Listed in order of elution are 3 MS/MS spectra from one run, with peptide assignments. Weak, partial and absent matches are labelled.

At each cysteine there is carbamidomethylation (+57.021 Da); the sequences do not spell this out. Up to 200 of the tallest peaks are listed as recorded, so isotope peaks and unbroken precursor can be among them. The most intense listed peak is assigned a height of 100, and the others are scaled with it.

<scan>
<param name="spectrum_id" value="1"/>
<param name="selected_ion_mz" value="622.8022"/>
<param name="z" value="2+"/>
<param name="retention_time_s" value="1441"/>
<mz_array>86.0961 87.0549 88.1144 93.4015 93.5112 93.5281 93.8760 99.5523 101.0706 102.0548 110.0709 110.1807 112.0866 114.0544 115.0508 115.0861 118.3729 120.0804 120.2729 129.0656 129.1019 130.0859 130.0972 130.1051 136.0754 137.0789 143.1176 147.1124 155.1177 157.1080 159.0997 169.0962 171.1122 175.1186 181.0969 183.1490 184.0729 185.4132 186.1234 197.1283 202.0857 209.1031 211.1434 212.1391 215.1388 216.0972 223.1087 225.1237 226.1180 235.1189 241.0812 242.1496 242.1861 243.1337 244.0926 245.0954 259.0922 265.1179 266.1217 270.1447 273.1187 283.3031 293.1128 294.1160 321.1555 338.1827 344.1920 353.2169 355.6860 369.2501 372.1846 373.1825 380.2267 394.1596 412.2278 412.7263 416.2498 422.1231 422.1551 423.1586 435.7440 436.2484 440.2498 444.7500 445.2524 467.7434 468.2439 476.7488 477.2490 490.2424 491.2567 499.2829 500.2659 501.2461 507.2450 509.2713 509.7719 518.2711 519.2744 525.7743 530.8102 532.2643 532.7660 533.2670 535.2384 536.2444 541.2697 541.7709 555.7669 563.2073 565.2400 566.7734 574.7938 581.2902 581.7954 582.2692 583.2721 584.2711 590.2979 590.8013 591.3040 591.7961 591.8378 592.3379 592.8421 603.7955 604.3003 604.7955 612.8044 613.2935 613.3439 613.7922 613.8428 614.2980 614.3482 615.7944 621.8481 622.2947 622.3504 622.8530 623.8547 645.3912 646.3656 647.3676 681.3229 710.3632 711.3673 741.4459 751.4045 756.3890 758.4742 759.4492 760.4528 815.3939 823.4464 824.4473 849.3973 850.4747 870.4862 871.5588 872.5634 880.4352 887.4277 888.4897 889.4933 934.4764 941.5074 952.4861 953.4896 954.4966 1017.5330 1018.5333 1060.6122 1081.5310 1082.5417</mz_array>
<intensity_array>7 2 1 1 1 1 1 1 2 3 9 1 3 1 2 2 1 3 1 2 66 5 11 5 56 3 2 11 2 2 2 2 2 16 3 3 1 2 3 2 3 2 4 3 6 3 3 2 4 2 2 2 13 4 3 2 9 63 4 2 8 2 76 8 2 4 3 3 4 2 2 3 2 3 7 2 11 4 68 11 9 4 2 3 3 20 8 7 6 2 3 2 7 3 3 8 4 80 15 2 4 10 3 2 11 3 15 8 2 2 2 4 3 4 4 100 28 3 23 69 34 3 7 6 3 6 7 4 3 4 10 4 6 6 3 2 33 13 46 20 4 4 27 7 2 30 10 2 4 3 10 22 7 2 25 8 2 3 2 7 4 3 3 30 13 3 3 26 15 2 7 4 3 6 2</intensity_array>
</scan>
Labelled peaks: 175.1186: y1 +R; 582.2692: y4 +PM[+31.9898]F; 710.3632: y5 +K; 355.6860: y5(2+); 823.4464: y6 +L; 412.2278: y6(2+); 952.4861: y7 +E; 476.7488: y7(2+); 1081.5310: y8 +E; 541.2697: y8(2+); 293.1128: b2 +YE; 422.1551: b3 +E; 535.2384: b4 +L; 157.1080: y1-18; 565.2400: y4-17; 934.4764: y7-18; 467.7434: y7-18(2+); 532.2643: y8-18(2+); 372.1846: b6-17(2+); 265.1179: a2; 394.1596: a3; 507.2450: a4; 613.7922: p-18(2+); 215.1388: int EL-28; 225.1237: int EL-18; 241.0812: int EE-18; 242.1861: int LK; 243.1337: int EL; 259.0922: int EE; 86.0961: L/I immonium; 102.0548: E immonium; 112.0866: R-17 immonium; 120.0804: F immonium; 136.0754: Y immonium; 137.0789: Y immonium iso1; 266.1217: a2 iso1; 294.1160: b2 iso1; 412.7263: y6(2+) iso1; 423.1586: b3 iso1; 468.2439: y7-18(2+) iso1; 477.2490: y7(2+) iso1; 532.7660: y8-18(2+) iso1; 533.2670: y8-18(2+) iso2; 536.2444: b4 iso1; 541.7709: y8(2+) iso1; 583.2721: y4 iso1; 584.2711: y4 iso2; 711.3673: y5 iso1; 824.4473: y6 iso1; 953.4896: y7 iso1; 954.4966: y7 iso2; 1082.5417: y8 iso1
Sequence: YEELKPM[+31.9898]FR - good, 90%
Explained intensity: 46% | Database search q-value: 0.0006 | Order taken from the database: P6-F8

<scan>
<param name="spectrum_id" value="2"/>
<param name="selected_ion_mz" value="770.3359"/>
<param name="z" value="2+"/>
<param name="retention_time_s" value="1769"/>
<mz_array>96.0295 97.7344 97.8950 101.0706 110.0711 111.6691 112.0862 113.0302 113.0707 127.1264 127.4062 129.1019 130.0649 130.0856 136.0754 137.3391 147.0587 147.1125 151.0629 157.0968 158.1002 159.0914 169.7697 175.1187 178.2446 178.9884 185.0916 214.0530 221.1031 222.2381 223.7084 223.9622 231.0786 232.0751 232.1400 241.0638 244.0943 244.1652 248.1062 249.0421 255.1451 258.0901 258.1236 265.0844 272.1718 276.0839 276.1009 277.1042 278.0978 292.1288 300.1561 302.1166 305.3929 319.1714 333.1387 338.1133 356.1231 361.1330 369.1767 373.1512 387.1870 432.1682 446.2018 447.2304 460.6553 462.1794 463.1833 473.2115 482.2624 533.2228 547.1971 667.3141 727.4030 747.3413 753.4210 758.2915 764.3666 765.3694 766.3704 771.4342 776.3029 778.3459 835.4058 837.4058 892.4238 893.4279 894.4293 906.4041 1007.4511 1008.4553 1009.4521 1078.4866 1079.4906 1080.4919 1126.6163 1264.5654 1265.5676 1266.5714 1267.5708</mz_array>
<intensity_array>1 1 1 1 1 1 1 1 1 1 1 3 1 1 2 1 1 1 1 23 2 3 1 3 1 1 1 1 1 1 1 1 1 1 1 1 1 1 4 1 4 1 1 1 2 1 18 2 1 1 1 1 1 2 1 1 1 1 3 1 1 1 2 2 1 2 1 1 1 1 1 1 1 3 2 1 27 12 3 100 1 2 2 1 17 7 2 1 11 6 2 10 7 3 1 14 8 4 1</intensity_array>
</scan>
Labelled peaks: 175.1187: y1 +R; 232.1400: y2 +G; 319.1714: y3 +S; 447.2304: y4 +Q; 667.3141: y6 +GY; 764.3666: y7 +P; 835.4058: y8 +A; 892.4238: y9 +G; 1007.4511: y10 +D; 1078.4866: y11 +A; 1264.5654: y12 +W; 276.1009: b2 +[+43.0058]-TM; 462.1794: b3 +W; 776.3029: b7; 747.3413: y7-17; 258.0901: b2-18; 758.2915: b7-18; 248.1062: a2; 244.0943: int ADG; 258.1236: int WA; 292.1288: int YQ; 373.1512: int WAD; 446.2018: int PGYQ; 101.0706: Q immonium; 112.0862: R-17 immonium; 136.0754: Y immonium; 159.0914: W immonium; 277.1042: b2 iso1; 463.1833: b3 iso1; 765.3694: y7 iso1; 766.3704: y7 iso2; 893.4279: y9 iso1; 894.4293: y9 iso2; 1008.4553: y10 iso1; 1009.4521: y10 iso2; 1079.4906: y11 iso1; 1080.4919: y11 iso2; 1265.5676: y12 iso1; 1266.5714: y12 iso2; 1267.5708: y12 iso3
Sequence: [+43.0058]-TMWADGAPGYQSGR - fair, 70%

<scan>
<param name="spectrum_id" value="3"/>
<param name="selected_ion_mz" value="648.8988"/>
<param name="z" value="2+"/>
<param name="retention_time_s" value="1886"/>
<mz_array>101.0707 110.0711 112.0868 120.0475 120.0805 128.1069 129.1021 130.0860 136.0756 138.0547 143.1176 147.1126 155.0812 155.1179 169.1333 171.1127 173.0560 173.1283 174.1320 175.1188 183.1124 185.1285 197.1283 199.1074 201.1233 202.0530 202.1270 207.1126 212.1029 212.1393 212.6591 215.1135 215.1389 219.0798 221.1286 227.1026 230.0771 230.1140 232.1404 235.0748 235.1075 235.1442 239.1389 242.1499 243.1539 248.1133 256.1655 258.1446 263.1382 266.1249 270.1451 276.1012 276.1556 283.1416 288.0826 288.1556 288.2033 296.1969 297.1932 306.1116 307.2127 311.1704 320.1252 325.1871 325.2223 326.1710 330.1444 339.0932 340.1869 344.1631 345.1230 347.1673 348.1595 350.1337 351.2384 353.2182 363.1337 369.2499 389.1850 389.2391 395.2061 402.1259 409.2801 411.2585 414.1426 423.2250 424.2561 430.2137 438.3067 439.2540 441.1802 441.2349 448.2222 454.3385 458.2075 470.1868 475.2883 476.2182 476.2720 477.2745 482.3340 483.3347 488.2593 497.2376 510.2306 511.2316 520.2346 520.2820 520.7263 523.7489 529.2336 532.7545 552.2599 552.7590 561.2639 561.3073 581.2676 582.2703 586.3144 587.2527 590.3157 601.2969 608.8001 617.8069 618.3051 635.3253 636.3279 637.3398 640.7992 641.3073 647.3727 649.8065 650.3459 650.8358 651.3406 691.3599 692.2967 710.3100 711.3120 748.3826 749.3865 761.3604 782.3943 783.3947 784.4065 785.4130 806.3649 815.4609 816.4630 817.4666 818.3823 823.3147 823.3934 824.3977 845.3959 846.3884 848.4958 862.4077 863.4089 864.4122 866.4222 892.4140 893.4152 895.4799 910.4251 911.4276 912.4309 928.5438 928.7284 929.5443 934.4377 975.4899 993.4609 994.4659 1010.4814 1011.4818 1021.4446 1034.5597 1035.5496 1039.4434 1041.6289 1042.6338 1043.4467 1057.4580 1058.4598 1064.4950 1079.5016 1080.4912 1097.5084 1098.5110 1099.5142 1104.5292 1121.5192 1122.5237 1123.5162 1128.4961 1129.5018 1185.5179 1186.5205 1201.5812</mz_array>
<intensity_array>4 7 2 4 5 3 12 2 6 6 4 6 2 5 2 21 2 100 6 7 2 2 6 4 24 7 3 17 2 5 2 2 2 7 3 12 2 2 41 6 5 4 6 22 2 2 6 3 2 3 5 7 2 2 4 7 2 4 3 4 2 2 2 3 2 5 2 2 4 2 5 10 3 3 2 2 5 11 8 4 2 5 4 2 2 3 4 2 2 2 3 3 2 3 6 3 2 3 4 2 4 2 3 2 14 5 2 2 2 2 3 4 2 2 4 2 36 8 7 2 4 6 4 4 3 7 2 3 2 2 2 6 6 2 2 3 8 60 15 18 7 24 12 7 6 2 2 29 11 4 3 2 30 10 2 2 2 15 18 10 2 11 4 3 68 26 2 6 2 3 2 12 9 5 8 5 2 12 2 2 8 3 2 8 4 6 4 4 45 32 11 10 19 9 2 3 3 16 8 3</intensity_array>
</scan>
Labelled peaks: no ion series assigned
Sequence: no confident match

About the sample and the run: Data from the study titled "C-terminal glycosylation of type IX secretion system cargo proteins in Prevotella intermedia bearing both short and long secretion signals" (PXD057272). Sample: Prevotella intermedia ATCC 25611 = DSM 20706. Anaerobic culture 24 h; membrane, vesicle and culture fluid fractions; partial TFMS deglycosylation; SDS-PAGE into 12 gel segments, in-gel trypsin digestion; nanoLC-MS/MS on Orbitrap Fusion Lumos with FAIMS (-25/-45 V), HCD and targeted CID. Experimental condition: strain: ATCC 25611; medium: brain-heart infusion and tryptic soy broth with hemin, vitamin K and cysteine; time: 24 h growth. enzyme=trypsin. The experiment used Orbitrap Fusion Lumos as its mass spectrometer.